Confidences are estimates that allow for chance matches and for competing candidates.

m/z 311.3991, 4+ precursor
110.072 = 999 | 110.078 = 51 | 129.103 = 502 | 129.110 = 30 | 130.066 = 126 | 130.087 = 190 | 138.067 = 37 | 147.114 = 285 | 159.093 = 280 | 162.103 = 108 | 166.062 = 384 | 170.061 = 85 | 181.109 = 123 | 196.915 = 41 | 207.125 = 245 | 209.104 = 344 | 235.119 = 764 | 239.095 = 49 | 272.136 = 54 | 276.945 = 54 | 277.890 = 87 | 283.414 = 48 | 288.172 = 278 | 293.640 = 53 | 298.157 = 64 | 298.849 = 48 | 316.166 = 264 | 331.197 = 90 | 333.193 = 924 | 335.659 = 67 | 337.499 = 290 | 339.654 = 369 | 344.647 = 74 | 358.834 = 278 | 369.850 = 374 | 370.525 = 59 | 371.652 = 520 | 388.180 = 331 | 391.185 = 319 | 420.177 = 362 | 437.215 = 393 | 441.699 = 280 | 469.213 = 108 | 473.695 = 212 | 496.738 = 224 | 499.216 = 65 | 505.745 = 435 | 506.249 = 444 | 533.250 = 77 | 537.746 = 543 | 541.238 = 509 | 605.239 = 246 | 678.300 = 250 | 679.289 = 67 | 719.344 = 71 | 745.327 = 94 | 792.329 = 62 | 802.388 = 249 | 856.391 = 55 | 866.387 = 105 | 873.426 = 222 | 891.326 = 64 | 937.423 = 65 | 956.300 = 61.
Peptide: APHAM[Oxidation]DRDWK
P(correct): 0.99
Mods: oxidation on M5
Precursor error: +4.9 ppm
Intensity explained: 46%
Bond coverage: 7 of 9
Protein match: Cell division cycle protein 20 homolog B (CDC20B, Q86Y33)
Residues: 145-154
Species: Homo sapiens
Precursor neutral mass: 1241.567 Da
Order taken from the database: D6-D8
Fragment matches: 147.11 [y1] | 333.19 [y2] | 719.34 [y5] | 866.39 [y6] | 937.42 [y7] | 469.21 [y7++] | 537.75 [y8++] | 358.83 [y8+++] | 391.19 [y9+++] | 293.64 [y9++++] | 129.10 [y1-H2O] | 130.09 [y1-NH3] | 316.17 [y2-NH3] | 802.39 [y6-CH4SO] | 873.43 [y7-CH4SO] | 437.22 [y7-CH4SO++] | 505.75 [y8-CH4SO++] | 110.07 [immonium H] | 159.09 [immonium W] | 506.25 [y8-CH4SO++ iso1]

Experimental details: The analysed material came from Homo sapiens. Digestion: trypsin. Fragmentation method: HCD.